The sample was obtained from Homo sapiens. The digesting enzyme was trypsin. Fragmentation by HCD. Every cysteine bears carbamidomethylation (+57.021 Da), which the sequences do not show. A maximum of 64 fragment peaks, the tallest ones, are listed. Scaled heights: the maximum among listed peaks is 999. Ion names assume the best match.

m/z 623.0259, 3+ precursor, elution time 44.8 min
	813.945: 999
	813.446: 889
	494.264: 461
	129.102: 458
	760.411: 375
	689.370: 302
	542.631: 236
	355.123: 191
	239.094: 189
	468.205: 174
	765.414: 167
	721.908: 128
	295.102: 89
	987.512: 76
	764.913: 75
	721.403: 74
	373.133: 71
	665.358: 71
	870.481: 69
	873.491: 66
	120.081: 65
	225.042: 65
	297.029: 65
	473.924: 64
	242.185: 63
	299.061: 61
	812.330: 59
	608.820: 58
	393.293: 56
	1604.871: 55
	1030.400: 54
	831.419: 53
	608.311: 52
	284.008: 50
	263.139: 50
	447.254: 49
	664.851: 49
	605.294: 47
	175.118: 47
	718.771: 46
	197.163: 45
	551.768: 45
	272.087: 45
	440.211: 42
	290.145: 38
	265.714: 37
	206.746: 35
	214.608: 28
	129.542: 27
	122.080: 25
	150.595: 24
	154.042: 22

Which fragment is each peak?
175.118 (y1), 987.512 (y8), 494.264 (y8^2+), 551.768 (y9^2+), 608.311 (y10^2+), 664.851 (y11^2+), 721.403 (y12^2+), 764.913 (y13^2+), 813.446 (y14^2+), 542.631 (y14^3+), 242.185 (b2), 760.411 (b14-NH3^2+), 665.358 (y11^2+ isotope), 721.908 (y12^2+ isotope), 813.945 (y14^2+ isotope)

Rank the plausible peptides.
KLPSLLLDPTEETVRR
Probability: 99%